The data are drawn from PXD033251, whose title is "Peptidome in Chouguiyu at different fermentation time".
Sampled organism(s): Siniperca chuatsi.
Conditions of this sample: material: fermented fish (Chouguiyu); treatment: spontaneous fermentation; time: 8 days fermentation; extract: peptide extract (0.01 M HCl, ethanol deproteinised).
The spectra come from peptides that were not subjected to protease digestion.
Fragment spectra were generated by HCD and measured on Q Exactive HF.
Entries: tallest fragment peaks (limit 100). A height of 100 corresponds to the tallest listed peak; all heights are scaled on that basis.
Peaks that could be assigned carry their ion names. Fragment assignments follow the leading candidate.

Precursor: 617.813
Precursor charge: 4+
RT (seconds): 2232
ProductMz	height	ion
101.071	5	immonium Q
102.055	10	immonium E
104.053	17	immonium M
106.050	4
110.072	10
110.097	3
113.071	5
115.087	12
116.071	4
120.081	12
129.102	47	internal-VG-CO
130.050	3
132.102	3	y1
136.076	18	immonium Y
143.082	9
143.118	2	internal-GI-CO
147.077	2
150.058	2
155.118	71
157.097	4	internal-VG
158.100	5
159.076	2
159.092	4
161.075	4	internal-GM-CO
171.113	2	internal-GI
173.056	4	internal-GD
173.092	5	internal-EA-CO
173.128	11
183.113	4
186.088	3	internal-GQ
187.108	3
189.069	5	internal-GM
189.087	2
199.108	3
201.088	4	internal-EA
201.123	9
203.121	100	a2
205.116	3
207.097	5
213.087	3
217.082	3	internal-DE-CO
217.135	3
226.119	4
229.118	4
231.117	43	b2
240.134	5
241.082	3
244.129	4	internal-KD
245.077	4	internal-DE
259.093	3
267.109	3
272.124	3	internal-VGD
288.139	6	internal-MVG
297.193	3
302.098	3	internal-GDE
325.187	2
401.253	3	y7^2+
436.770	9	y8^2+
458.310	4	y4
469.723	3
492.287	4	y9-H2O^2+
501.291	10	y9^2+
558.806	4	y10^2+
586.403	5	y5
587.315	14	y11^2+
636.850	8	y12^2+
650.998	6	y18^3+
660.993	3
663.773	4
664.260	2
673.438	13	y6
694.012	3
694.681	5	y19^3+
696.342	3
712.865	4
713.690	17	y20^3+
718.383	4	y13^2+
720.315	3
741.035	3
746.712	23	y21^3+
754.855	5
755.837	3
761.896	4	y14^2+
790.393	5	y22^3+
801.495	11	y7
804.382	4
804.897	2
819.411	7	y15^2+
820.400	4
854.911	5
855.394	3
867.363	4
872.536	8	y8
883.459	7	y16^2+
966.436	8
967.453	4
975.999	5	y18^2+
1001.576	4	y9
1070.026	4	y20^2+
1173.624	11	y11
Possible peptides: {"VMVGMGQKDSYVGDEAQSKRGIL": "99%"}
Molecular formula: C104H174N30O35S2
Calculated monoisotopic mass: 2467.2199 Da
Matched intensity: 63%
Backbone bonds with an ion: 19 of 22
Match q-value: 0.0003
Neutral mass: 2467.223 Da